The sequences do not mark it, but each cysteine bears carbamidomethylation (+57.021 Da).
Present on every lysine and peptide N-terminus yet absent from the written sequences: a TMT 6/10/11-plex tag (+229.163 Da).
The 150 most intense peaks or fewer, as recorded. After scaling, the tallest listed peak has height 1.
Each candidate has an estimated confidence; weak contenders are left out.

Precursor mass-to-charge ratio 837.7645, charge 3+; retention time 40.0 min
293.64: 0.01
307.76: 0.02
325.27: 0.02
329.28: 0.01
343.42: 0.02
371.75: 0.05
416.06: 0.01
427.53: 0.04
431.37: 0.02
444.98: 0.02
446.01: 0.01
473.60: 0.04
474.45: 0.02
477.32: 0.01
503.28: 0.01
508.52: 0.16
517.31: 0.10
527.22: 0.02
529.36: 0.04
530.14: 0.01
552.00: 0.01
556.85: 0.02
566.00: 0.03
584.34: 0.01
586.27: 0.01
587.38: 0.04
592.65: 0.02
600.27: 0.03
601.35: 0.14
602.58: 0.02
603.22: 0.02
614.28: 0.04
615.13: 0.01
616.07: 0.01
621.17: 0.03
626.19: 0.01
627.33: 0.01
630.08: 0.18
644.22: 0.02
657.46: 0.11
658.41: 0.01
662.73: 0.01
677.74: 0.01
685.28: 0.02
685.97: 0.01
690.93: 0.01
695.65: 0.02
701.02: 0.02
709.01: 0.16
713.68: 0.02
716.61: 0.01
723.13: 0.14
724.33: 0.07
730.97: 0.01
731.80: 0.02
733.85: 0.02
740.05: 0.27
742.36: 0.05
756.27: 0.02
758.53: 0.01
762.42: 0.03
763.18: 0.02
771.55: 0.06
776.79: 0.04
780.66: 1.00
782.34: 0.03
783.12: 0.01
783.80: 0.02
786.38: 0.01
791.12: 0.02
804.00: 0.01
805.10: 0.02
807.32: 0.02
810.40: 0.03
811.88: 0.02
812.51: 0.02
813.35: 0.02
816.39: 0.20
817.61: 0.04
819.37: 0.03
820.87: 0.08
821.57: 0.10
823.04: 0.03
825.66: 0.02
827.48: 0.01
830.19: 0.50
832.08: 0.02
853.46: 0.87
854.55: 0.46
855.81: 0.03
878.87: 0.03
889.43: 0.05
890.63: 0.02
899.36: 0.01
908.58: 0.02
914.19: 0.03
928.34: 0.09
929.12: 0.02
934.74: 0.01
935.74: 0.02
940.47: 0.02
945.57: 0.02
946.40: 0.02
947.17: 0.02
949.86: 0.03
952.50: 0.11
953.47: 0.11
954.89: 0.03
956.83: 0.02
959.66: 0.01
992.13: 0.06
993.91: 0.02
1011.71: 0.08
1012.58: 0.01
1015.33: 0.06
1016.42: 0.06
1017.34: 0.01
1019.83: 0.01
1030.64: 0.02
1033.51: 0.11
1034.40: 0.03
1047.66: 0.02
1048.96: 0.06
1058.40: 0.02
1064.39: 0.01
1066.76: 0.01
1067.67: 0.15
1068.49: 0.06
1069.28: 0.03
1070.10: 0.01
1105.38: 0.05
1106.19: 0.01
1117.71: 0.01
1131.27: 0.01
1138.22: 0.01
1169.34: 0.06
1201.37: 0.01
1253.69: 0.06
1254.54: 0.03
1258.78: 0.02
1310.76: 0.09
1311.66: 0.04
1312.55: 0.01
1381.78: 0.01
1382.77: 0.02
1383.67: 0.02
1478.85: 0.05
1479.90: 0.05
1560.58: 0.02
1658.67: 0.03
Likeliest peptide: SCHAGFGSPAGWDVPVGALIQR 99%
Mods: only the fixed ones | Molecular formula: C109[13C]4H172N31[15N]O31S | Theoretical neutral mass: 2510.2692 Da | Error: +1.0 ppm | Matched intensity: 64% | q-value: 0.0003 | Source protein: Melanotransferrin (MELTF, P08582) | Position in protein: 475-496 | Organism: Homo sapiens | Order taken from the database: S1-H3, G7-S8, P9-A10, P15-V16, G17-A18, L19-Q21
Marked peaks: 371.75 is b(5)^2+ | 517.31 is b(8)^2+ | 529.36 is y(4) | 601.35 is b(10)^2+ | 614.28 is b(3) | 615.13 is b(3) 13C | 630.08 is b(11)^2+ | 657.46 is y(6) | 658.41 is y(6) 13C | 685.28 is b(4) | 723.13 is b(12)^2+ | 740.05 is y(14)^2+ | 742.36 is b(5) | 780.66 is b(13)^2+ | 811.88 is y(16)^2+ | 820.87 is b(14)-H2O^2+ | 830.19 is b(14)^2+ | 853.46 is y(8) | 854.55 is y(8) 13C | 889.43 is b(6) | 914.19 is y(18)^2+ | 928.34 is b(16)^2+ or b(7)-H2O | 952.50 is y(9) | 992.13 is b(18)^2+ | 1033.51 is b(8) | 1034.40 is b(8) 13C | 1067.67 is y(10) | 1068.49 is y(10) 13C | 1169.34 is b(21)^2+ | 1253.69 is y(11) | 1254.54 is y(11) 13C | 1310.76 is y(12) | 1311.66 is y(12) 13C | 1478.85 is y(14) | 1479.90 is y(14) 13C | 1658.67 is b(14)

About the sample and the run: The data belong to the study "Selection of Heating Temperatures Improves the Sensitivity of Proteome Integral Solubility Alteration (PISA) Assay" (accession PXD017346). This sample is of Homo sapiens origin. Recorded for this sample: material: cell line lysate. Digestion was done with trypsin. Instrument = Orbitrap Fusion; fragmentation = CID. The fragment scans are low resolution (about ±0.5 m/z).